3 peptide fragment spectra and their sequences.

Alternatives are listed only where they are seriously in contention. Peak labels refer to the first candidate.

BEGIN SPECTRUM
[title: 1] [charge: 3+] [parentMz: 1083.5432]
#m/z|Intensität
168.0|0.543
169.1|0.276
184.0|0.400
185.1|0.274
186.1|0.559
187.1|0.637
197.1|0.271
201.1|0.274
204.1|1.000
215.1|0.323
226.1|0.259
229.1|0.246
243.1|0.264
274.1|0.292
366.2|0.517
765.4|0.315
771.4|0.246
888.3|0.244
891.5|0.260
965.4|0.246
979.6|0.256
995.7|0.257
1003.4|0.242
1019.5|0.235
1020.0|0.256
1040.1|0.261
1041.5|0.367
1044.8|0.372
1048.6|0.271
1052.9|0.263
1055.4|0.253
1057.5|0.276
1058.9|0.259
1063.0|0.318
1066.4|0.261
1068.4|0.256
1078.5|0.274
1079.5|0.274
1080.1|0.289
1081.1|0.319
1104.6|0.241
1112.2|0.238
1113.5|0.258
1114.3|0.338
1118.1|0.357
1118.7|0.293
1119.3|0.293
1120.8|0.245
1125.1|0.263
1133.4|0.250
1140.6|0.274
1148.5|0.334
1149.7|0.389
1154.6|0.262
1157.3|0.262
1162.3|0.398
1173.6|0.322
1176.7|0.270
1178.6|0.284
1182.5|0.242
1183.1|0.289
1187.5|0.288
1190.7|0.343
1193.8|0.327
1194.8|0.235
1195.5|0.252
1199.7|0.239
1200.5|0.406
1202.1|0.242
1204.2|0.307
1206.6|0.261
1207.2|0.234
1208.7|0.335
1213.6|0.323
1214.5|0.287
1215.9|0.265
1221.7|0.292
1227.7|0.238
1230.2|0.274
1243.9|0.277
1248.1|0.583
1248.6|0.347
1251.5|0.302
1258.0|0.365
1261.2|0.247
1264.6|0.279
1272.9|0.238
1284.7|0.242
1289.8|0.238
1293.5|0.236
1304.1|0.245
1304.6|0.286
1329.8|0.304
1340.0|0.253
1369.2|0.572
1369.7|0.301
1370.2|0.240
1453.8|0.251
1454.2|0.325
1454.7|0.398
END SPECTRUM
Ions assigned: a2 (187.1), y22++ (1248.1), y10 (1208.7), b2 (215.1), y6 (765.4), y21++ (1183.1), y9 (1079.5), b9-H2O (979.6), b13 or y26++ (1453.8), y8 (965.4), y23++ (1304.1)
Interpretation: TLQGLEIELQSQLSMKAGLENTVAETEC[Carbamidomethyl]R
Confidence: strong, 90%
Modified residues: carbamidomethylation on C28
Molecular formula: C135H230N38O50S2

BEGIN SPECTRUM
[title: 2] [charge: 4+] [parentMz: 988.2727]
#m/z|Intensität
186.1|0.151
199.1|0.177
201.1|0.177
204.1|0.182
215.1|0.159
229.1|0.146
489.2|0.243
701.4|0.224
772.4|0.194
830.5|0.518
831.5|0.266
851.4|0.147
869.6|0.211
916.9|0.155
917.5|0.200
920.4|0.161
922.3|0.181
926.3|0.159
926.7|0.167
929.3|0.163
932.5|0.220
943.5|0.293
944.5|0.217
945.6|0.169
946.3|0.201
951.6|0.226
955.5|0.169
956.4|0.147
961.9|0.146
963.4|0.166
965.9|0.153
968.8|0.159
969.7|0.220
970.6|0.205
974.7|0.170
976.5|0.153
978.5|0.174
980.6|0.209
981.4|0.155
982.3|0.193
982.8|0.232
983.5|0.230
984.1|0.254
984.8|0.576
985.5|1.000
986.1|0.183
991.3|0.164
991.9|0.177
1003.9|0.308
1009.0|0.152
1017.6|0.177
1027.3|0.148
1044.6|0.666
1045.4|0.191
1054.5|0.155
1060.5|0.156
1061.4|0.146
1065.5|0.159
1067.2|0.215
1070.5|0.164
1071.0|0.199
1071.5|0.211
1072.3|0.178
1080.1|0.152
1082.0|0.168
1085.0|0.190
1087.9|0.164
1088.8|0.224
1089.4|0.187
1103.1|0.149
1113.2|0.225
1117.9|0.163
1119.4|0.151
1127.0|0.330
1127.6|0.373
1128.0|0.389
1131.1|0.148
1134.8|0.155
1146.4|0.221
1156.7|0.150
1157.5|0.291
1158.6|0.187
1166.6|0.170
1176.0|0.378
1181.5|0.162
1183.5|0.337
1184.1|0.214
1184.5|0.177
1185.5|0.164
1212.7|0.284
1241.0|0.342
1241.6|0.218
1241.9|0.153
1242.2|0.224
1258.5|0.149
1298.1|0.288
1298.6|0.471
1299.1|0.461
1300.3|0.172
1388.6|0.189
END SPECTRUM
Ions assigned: y9 (1044.6), y7 (830.5), b23++ (1298.6), b20++ (1127.6), b22++ (1241.0), y8 (943.5), y10 (1157.5), y7 13C (831.5), y4 (489.2), y6 (701.4), y8 13C (944.5), b7 (772.4), y10 13C (1158.6), b19++ (1070.5), b2 (215.1), y11 (1258.5), b8-H2O (851.4)
Interpretation: ITAVC[Carbamidomethyl]KVPDESEVVVERDIILDNPTLTLEVLNEAR
Confidence: very strong, 99%
Modified residues: carbamidomethylation on C5
Molecular formula: C171H289N45O59S

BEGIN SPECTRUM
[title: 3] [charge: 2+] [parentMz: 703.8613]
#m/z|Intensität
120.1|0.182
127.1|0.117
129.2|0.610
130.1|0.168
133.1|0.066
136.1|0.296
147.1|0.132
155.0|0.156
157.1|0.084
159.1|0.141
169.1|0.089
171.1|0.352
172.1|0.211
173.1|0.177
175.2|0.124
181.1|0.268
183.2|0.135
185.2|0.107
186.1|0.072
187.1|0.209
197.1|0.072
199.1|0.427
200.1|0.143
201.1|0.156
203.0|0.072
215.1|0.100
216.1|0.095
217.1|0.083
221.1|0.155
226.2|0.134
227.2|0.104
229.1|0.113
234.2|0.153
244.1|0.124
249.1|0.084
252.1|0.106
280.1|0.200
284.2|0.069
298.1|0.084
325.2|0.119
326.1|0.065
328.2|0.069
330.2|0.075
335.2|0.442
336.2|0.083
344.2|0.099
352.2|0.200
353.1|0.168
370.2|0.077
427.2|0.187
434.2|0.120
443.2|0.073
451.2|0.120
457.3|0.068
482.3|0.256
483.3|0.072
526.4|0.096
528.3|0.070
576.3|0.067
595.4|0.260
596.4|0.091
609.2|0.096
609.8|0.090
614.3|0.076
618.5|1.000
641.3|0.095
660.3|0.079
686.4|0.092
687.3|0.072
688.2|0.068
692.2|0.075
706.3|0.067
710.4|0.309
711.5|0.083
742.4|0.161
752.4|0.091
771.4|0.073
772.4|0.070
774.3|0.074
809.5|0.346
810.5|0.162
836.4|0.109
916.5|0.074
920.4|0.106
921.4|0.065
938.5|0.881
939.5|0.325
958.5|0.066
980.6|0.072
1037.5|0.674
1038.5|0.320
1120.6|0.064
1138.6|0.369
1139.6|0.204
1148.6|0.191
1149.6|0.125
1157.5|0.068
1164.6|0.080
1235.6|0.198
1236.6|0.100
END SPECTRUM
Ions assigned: y11++ (618.5), y8 (938.5), y9 (1037.5), y1-H2O (129.2), y3 (335.2), y10 (1138.6), y7 (809.5), y8 13C (939.5), y9 13C (1038.5), y6 (710.4), y5 (595.4), y4 (482.3), b2 (172.1), y10 13C (1139.6), b4-H2O (352.2), y11 (1235.6), immonium F (120.1), y7 13C (810.5), b2-NH3 (155.0), y2 (234.2), y1 (147.1), b5-H2O (451.2), b3-NH3 (252.1), y11 13C (1236.6), y5 13C (596.4), y6 13C (711.5), b4 (370.2), y4 13C (483.3), y10-H2O (1120.6)
Interpretation: GNPTVEVDLFTSK
Confidence: very strong, 99%
Modified residues: none
Molecular formula: C62H99N15O22

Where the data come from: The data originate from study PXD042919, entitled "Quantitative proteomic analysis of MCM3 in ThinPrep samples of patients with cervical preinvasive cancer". Biological source: Homo sapiens. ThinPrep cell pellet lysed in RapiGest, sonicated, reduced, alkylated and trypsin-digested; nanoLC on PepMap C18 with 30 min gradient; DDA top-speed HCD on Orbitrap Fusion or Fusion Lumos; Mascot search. Proteins were subjected to digestion with trypsin. The fragment scans are low resolution (about ±0.5 m/z).